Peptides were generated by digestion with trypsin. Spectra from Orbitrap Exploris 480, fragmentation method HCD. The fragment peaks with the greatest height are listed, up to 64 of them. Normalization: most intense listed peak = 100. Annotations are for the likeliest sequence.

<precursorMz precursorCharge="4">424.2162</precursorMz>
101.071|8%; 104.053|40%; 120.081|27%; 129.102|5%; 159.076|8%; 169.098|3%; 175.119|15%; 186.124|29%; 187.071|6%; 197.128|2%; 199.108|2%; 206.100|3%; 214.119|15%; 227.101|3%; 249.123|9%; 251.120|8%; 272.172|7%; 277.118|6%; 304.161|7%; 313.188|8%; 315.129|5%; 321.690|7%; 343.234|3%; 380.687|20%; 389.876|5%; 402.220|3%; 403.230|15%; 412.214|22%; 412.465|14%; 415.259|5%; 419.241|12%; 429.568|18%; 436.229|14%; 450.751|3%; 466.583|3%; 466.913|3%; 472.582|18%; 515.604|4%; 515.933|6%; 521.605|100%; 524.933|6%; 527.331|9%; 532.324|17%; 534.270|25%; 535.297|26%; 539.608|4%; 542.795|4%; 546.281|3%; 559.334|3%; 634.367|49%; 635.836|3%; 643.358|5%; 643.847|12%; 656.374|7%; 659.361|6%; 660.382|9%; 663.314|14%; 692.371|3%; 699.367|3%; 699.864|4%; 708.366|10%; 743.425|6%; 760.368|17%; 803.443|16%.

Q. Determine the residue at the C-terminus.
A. Residue: arginine (R).

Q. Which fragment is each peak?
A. 175.119: y1, 304.161: y2, 403.230: y3, 534.270: y4, 663.314: y5, 760.368: y6, 380.687: y6^2, 643.847: y10^2, 429.568: y10^3, 708.366: y11^2, 472.582: y11^3, 521.605: y12^3, 699.367: y11-18^2, 251.120: a2, 199.108: internal-PE-28, 227.101: internal-PE, 249.123: internal-FE-28, 277.118: internal-FE, 527.331: internal-IREK, 104.053: imm(M), 120.081: imm(F), 699.864: y11-18^2 iso1

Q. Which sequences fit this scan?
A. MFEIREKPEMVER (very strong)
Probably mixed in: NVVVGFGR, charge 2, m/z 424.24; its peaks: 214.119: b2, 313.188: b3, 436.229: y4, 535.297: y5, 634.367: y6